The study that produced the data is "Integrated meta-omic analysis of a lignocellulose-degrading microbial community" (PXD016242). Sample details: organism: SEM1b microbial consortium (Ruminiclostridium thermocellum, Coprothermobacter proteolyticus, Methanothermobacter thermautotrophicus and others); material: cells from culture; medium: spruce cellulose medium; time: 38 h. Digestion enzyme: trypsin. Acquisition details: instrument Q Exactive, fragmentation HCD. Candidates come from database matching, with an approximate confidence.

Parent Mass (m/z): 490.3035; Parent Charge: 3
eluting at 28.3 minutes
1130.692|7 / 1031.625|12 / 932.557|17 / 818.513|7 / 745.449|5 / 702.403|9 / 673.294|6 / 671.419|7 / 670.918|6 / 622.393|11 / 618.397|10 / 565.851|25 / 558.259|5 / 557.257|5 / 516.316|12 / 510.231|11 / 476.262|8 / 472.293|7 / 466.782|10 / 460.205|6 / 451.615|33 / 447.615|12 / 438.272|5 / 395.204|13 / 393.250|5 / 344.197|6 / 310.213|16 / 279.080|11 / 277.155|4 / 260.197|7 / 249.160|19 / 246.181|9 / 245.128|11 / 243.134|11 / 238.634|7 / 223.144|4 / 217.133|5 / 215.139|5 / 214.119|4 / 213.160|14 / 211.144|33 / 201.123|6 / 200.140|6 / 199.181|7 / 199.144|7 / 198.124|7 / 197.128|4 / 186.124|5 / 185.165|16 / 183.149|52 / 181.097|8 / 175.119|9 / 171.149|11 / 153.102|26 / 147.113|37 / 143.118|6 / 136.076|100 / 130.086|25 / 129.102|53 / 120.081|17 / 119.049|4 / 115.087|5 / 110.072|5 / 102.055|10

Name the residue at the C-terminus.
It is lysine (K).

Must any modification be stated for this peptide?
Yes, it carries carbamidomethylation on the N-terminus.

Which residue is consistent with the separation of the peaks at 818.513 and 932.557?
The peaks are 114.044 apart, matching asparagine (N) with residue mass 114.043.

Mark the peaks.
imm F at 120.081; y1-H2O at 129.102; y1-NH3 at 130.086; y1 at 147.113; y3^2 at 197.128; a2 at 198.124; y2 at 246.181; PIV internal at 310.213; PFV internal at 344.197; y3 at 393.250; b4 at 438.272; y12^3 at 447.615; y8^2 at 466.782; y4-H2O at 472.293; y9^2 at 516.316; y10^2 at 565.851; y5 at 618.397; y11^2 at 622.393; y12^2 at 670.918; y12^2 M+1 at 671.419; y7 at 818.513; y8 at 932.557; y9 at 1031.625; y10 at 1130.692

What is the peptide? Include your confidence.
(cam)-APIVVNSIKPFVK 90%